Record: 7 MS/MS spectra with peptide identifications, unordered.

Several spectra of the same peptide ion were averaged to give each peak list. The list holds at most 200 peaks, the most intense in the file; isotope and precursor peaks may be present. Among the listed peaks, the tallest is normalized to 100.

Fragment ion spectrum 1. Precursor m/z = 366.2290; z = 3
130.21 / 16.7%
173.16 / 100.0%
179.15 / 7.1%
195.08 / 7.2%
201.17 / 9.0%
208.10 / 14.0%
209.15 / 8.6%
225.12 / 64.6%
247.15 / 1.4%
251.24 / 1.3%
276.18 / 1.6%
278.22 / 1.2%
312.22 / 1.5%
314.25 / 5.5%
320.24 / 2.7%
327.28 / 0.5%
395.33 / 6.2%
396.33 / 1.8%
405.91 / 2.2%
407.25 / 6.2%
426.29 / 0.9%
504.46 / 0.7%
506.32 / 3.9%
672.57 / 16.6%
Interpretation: SISHVIISLK
Confidence: fairly high
Alternatives: none close
Bonds covered: 2 of 9
Peak annotations: 130.21 is y1-NH3 | 173.16 is a2 | 201.17 is b2 | 407.25 is b4-H2O | 506.32 is b5-H2O | 672.57 is y6

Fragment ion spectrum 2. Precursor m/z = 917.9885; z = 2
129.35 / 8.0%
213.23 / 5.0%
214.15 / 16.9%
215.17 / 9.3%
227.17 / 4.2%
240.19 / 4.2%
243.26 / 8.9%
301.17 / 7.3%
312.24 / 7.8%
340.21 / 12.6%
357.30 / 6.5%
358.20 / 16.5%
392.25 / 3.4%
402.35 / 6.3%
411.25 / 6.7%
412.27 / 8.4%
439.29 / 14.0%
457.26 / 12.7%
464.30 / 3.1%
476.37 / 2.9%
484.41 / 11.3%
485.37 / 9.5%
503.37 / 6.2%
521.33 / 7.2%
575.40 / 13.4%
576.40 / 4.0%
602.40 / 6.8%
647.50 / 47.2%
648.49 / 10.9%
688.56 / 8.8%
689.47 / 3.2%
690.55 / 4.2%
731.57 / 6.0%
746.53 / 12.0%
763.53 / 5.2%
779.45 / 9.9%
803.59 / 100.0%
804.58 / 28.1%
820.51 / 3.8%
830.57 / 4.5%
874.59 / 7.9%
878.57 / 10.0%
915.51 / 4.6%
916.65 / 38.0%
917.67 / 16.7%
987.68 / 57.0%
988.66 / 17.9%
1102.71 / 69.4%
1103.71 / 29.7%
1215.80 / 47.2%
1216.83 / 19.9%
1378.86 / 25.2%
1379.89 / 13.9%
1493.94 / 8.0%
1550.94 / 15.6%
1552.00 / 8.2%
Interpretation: VGGAGDYLDAIGVYVRPL
Confidence: high
Alternatives: none close
Bonds covered: 11 of 17
Peak annotations: 214.15 is b3 | 439.29 is b6-H2O | 457.26 is b6 | 484.41 is y4 | 602.40 is b7-H2O | 647.50 is y5 | 648.49 is y5 M+1 | 746.53 is y6 | 803.59 is y7 | 804.58 is y7 M+1 | 820.51 is a9 | 830.57 is b9-H2O | 987.68 is y9 | 988.66 is y9 M+1 | 1102.71 is y10 | 1103.71 is y10 M+1 | 1215.80 is y11 | 1216.83 is y11 M+1 | 1378.86 is y12 | 1379.89 is y12 M+1 | 1493.94 is y13 | 1550.94 is y14 | 1552.00 is y14 M+1

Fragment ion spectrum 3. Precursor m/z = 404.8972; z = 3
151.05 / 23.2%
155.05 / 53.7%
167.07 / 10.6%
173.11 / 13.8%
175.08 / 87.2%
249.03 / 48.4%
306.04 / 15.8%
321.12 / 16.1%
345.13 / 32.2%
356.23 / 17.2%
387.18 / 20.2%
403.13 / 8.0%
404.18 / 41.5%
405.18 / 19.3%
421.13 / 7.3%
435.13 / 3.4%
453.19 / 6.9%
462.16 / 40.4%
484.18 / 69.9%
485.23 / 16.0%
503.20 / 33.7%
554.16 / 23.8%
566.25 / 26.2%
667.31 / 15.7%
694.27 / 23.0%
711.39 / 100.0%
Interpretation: TM[+15.9949]GPVPLPTKR
Confidence: fairly high
Alternatives: none close
Bonds covered: 4 of 10
Peak annotations: 175.08 is y1 | 249.03 is b2 | 306.04 is b3 | 356.23 is y6²⁺ | 387.18 is y3-NH3 | 484.18 is b5-H2O or y4-NH3 | 694.27 is b7-H2O | 711.39 is y6

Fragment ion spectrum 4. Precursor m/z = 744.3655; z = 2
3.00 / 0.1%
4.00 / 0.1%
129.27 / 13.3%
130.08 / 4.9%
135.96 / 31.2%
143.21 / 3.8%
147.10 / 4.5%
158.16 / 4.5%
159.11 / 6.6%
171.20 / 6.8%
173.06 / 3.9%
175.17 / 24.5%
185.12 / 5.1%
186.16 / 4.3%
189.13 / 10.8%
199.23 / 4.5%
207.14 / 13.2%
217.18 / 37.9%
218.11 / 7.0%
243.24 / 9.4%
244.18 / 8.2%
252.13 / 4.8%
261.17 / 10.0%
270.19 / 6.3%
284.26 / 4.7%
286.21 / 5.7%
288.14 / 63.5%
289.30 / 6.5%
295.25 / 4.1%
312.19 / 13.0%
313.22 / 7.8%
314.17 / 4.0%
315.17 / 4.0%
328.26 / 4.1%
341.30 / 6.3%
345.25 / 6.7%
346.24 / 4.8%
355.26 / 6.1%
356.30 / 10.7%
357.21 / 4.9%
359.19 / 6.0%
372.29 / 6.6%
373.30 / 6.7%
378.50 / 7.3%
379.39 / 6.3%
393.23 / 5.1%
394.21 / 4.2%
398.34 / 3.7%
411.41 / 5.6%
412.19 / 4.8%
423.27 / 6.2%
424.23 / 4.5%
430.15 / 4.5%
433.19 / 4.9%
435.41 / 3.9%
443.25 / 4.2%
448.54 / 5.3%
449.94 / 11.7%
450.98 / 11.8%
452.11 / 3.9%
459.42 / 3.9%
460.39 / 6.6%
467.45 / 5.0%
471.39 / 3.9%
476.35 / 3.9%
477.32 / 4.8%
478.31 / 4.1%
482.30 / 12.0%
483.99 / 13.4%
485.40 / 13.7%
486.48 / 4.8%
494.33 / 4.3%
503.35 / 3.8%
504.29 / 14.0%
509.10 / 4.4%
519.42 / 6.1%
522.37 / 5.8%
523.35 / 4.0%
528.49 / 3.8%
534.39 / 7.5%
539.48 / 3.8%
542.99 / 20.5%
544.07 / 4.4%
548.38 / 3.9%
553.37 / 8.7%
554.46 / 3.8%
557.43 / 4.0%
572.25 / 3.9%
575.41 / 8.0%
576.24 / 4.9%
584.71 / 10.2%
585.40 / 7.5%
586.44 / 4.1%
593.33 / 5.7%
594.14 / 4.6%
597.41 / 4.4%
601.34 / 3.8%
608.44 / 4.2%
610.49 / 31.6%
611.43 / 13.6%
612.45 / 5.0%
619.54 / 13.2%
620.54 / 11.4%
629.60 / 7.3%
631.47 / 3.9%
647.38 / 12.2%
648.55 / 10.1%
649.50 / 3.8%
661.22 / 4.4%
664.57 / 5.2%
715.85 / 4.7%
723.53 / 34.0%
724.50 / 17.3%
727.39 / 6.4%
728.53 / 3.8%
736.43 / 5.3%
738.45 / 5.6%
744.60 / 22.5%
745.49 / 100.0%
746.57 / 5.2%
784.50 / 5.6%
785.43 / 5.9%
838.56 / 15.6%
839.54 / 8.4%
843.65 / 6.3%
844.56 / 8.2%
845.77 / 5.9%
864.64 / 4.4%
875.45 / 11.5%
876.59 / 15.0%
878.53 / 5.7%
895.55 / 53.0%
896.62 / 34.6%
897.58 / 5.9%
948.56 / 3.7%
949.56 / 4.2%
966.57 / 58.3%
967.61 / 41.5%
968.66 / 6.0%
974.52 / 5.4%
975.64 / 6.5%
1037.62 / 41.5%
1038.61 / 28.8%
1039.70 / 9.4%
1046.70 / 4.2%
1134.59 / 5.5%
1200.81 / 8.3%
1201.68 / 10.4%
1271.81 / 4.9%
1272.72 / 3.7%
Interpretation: SEAYAAGDLGAAVHR
Confidence: high
Alternatives: none close
Bonds covered: 13 of 14
Peak annotations: 135.96 is Imm-Y | 158.16 is y1-NH3 | 175.17 is y1 | 189.13 is a2 | 199.23 is b2-H2O | 217.18 is b2 | 270.19 is b3-H2O | 288.14 is b3 | 295.25 is y2-NH3 | 312.19 is y2 | 393.23 is y3-H2O | 411.41 is y3 | 423.27 is a4 | 433.19 is b4-H2O | 448.54 is y9²⁺ | 482.30 is y4 | 483.99 is y10²⁺ | 494.33 is a5 | 504.29 is b5-H2O | 519.42 is y11²⁺ | 522.37 is b5 | 553.37 is y5 | 554.46 is y5 M+1 | 593.33 is b6 | 610.49 is y6 | 611.43 is y6 M+1 | 723.53 is y7 | 724.50 is y7 M+1 | 838.56 is y8 | 839.54 is y8 M+1 | 895.55 is y9 | 896.62 is y9 M+1 | 948.56 is y10-H2O | 949.56 is y10-NH3 | 966.57 is y10 | 967.61 is y10 M+1 | 1037.62 is y11 | 1038.61 is y11 M+1 | 1200.81 is y12 | 1271.81 is y13 | 1272.72 is y13 M+1

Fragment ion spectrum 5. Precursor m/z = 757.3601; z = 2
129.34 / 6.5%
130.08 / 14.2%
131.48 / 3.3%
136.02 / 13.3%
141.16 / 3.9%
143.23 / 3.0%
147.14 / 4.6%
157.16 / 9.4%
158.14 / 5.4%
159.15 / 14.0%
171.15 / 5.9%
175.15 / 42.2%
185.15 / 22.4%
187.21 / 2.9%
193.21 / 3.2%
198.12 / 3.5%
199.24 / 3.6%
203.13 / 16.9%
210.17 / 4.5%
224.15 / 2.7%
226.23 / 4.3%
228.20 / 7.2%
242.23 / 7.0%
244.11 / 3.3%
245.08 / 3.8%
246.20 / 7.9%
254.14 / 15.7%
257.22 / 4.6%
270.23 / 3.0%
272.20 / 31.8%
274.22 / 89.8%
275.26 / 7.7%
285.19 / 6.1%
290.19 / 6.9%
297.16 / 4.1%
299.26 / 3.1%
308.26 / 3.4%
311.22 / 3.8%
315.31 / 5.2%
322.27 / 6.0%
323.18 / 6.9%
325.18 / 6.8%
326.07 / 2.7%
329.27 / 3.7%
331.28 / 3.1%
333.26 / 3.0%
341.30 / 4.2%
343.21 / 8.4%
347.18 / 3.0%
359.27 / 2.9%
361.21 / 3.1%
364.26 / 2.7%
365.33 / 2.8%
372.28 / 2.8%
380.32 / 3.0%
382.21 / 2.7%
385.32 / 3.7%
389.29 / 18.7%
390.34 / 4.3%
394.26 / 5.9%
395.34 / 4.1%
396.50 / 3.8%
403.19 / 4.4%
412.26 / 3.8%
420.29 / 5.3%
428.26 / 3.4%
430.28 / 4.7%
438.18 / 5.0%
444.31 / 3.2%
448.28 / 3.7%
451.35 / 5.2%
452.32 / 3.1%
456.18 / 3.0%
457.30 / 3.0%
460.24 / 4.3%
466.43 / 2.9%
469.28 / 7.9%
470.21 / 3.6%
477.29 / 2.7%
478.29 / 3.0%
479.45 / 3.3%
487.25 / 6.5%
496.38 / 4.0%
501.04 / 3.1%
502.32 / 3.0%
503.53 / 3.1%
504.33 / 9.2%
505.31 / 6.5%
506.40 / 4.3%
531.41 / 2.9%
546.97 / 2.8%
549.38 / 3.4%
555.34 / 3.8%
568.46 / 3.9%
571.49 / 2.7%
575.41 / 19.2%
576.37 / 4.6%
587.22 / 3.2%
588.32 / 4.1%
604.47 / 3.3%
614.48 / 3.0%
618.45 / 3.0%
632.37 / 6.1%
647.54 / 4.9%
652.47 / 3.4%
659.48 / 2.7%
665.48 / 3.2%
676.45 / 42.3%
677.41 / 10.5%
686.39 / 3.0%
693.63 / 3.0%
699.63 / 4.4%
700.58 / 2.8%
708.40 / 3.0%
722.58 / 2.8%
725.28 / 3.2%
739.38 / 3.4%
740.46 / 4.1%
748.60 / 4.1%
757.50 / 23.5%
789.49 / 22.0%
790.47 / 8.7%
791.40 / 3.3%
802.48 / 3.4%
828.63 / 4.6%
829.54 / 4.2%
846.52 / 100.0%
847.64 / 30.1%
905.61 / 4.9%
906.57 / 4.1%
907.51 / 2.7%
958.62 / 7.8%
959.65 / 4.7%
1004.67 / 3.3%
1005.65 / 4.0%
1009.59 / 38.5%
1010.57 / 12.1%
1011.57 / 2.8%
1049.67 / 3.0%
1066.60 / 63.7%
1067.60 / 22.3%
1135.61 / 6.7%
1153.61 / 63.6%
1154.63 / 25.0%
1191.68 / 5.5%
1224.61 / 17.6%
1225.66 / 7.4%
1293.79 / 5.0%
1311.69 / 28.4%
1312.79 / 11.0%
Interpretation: TTSASGYGLTADDVR
Confidence: high
Alternatives: none close
Bonds covered: 12 of 14
Peak annotations: 136.02 is Imm-Y | 157.16 is y1-H2O | 175.15 is y1 or a2 | 185.15 is b2-H2O | 203.13 is b2 | 257.22 is y2-NH3 | 272.20 is b3-H2O | 274.22 is y2 | 290.19 is b3 | 333.26 is a4 | 343.21 is b4-H2O | 361.21 is b4 | 372.28 is y3-NH3 | 389.29 is y3 | 390.34 is y3 M+1 | 420.29 is a5 | 430.28 is b5-H2O | 448.28 is b5 | 477.29 is a6 | 504.33 is y4 | 575.41 is y5 | 576.37 is y5 M+1 | 676.45 is y6 | 677.41 is y6 M+1 | 789.49 is y7 | 790.47 is y7 M+1 | 846.52 is y8 | 847.64 is y8 M+1 | 1009.59 is y9 | 1010.57 is b11 | 1011.57 is b11 M+1 | 1066.60 is y10 | 1067.60 is y10 M+1 | 1135.61 is y11-H2O | 1153.61 is y11 | 1154.63 is y11 M+1 | 1224.61 is y12 | 1225.66 is y12 M+1 | 1311.69 is y13 | 1312.79 is y13 M+1

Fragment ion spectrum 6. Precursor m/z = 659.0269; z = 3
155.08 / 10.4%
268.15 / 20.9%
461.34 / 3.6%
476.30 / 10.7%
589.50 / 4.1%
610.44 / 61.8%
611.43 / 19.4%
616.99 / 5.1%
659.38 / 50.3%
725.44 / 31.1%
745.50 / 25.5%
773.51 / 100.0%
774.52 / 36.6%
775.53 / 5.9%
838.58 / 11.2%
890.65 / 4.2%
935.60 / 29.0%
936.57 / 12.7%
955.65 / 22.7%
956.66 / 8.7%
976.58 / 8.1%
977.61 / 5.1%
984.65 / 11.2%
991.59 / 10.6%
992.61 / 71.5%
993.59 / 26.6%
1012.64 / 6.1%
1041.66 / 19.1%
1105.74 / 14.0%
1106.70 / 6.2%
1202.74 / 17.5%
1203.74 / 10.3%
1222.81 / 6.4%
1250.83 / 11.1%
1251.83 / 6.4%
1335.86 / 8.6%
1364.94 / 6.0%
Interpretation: RWPAVYPIGPLIHADGGR
Confidence: fairly high
Alternatives: none close
Bonds covered: 7 of 17
Peak annotations: 610.44 is b5 | 611.43 is b5 M+1 | 616.99 is b11-H2O²⁺ | 725.44 is y7 | 745.50 is a6 | 773.51 is b6 | 774.52 is b6 M+1 | 838.58 is y8 | 935.60 is y9 | 936.57 is y9 M+1 | 955.65 is a8 | 992.61 is y10 | 993.59 is y10 M+1 | 1012.64 is a9 | 1105.74 is y11 | 1106.70 is y11 M+1 | 1202.74 is y12 | 1203.74 is y12 M+1 | 1222.81 is a11 | 1250.83 is b11 | 1251.83 is b11 M+1 | 1335.86 is a12

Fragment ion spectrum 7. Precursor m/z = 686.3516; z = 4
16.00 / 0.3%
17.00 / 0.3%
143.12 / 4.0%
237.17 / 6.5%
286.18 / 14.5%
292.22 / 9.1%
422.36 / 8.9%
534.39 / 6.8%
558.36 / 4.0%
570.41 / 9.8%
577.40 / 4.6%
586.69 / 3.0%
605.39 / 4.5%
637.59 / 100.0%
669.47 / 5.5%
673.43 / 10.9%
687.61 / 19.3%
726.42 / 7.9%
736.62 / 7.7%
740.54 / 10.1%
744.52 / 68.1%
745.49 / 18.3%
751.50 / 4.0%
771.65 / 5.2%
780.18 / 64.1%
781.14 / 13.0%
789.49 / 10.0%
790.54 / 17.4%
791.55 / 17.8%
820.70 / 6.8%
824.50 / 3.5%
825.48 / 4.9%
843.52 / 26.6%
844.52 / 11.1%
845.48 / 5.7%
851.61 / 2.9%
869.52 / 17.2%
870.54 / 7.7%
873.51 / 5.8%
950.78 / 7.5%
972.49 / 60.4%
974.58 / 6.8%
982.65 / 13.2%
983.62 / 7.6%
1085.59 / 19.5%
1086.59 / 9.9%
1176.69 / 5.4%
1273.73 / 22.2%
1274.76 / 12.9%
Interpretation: VHSAYDAVELVADVPGHIEAVASHAGK
Confidence: high
Alternatives: none close
Bonds covered: 14 of 26
Peak annotations: 237.17 is b2 | 422.36 is b8²⁺ | 558.36 is b5 | 570.41 is y6 | 637.59 is y13²⁺ | 669.47 is y7 | 673.43 is b6 | 740.54 is y8 | 744.52 is y15²⁺ or b7 | 780.18 is y16²⁺ | 820.70 is y17-H2O²⁺ | 825.48 is b8-H2O | 843.52 is b8 | 844.52 is b8 M+1 | 851.61 is y9-H2O | 869.52 is y9 | 870.54 is y9 M+1 | 950.78 is y19²⁺ | 972.49 is b9 | 982.65 is y10 | 983.62 is y10 M+1 | 1085.59 is b10 | 1086.59 is b10 M+1 | 1176.69 is y12 | 1273.73 is y13 | 1274.76 is y13 M+1

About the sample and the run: Biological source: Zea mays. The spectra were recorded with HCD fragmentation. Fragment m/z values are accurate only to about 0.5.